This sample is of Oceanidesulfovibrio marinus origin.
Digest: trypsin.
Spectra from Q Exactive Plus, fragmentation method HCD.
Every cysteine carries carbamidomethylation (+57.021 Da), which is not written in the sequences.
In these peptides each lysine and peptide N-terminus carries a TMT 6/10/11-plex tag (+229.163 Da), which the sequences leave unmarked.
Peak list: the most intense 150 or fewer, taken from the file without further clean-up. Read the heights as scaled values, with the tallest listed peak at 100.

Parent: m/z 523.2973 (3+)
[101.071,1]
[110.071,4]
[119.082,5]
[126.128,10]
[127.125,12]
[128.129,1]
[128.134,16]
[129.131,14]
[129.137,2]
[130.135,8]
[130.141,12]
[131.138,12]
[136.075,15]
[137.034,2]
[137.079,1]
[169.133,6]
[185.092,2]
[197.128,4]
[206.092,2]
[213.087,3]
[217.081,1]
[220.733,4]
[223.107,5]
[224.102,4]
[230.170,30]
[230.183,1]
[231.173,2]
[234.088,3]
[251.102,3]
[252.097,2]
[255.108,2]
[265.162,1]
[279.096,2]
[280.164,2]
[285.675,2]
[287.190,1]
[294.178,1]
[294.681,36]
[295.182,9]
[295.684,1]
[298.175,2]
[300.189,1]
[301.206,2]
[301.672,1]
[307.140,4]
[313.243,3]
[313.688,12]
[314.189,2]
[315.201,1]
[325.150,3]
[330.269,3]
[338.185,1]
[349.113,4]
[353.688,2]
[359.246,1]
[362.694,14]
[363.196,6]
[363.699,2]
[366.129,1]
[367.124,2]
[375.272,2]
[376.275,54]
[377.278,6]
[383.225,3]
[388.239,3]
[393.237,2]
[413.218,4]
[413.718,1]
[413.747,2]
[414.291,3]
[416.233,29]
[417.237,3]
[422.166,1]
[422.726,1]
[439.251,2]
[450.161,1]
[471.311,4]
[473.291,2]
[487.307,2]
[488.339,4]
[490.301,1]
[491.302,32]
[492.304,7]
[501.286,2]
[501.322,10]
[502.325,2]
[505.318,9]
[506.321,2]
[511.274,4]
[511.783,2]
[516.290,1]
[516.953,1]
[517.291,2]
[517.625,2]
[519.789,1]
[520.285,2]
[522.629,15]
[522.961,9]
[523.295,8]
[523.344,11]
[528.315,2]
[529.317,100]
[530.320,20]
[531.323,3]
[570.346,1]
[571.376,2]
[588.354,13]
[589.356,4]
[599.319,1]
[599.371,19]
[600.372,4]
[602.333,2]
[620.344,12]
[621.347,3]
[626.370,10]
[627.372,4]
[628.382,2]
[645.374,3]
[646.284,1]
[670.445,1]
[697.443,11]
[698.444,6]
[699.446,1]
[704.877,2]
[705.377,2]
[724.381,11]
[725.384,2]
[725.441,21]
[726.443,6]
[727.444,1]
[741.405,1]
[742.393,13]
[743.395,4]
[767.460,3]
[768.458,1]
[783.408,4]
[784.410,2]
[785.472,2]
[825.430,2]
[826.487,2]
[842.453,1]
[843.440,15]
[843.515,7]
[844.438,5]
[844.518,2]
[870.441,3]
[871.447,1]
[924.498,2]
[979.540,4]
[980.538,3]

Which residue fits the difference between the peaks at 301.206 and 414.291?
Gap 113.085: leucine or isoleucine (L/I), residue mass 113.084.

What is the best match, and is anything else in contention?
AIGQVSYDEK
Assignment confidence: 0.99

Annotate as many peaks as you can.
376.275  y1
505.318  y2
620.344  y3
783.408  y4
870.441  y5
301.206  b1
414.291  b2
471.311  b3
599.371  b4
785.472  b6
359.246  y1-NH3
487.307  y2-H2O
602.333  y3-H2O
301.672  y3-H2O 2+
767.460  b6-H2O
571.376  a4
517.291  precursor-H2O 3+
523.295  precursor 3+
366.129  internal SYD
101.071  Q immonium
136.075  Y immonium
230.170  whole tag
126.128  reporter ion
127.125  reporter ion
128.129  reporter ion
128.134  reporter ion
129.131  reporter ion
129.137  reporter ion
130.135  reporter ion
130.141  reporter ion
131.138  reporter ion
137.079  Y immonium isotope
231.173  whole tag isotope
377.278  y1 isotope
506.321  y2 isotope
517.625  precursor-H2O 3+ isotope
600.372  b4 isotope
621.347  y3 isotope
768.458  b6-H2O isotope
784.410  y4 isotope
871.447  y5 isotope

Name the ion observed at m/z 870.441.
m/z 870.441 is due to y5, that is, the last 5 residues (SYDEK), charge 1+.

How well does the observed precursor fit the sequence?
Error +2.6 ppm vs. calculated m/z 523.2959.

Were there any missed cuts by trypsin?
No site was missed.

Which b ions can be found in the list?
b1, b2, b3, b4 and b6.